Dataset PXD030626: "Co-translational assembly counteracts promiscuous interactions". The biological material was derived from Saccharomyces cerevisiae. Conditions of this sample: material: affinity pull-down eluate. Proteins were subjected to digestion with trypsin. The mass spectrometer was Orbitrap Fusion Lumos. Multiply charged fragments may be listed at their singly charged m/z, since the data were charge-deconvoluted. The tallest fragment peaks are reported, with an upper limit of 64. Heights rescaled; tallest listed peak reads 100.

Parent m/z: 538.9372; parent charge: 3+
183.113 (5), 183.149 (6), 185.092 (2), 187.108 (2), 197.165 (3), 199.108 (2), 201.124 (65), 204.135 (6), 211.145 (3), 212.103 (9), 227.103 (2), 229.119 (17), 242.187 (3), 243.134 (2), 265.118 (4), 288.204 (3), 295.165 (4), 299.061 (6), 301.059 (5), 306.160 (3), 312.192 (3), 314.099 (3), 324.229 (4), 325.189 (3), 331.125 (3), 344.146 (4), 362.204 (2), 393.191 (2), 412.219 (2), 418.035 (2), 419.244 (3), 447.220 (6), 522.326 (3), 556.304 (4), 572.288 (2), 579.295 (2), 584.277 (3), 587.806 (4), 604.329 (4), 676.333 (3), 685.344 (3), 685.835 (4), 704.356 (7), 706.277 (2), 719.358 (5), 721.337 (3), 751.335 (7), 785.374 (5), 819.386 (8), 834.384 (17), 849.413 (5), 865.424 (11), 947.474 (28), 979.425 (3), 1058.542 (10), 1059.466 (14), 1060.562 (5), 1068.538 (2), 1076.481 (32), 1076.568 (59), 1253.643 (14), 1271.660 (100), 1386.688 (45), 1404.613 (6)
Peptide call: DLDPNIKDKENEGK (prob. 0.99)
PTMs: none; Elemental formula: C67H111N19O27; Precursor mass error: +0.1 ppm; Cleavages seen: 9 of 13; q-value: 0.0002; Protein match: Eukaryotic initiation factor 4F subunit p130 (TIF4632, P39936); Location: 636-649; Neutral mass: 1613.790 Da; Stretches of unproven order: D1-L2, K9-E10, N11-E12, G13-K14
Assigned peaks: y11 = 1271.660 | a2 = 201.124 | y12 = 1386.688 | y8 = 947.474 | b2 = 229.119 | y11-H2O = 1253.643 | int(PN) = 212.103 | y7 = 819.386 | y6 = 704.356 | y2 = 204.135 | y4 = 447.220 | y9 = 1060.562 | y10++ = 587.806 | b3 = 344.146 | int(PNI) = 325.189 | int(IK) = 242.187 | y2-NH3 = 187.108 | y10-NH3++ = 579.295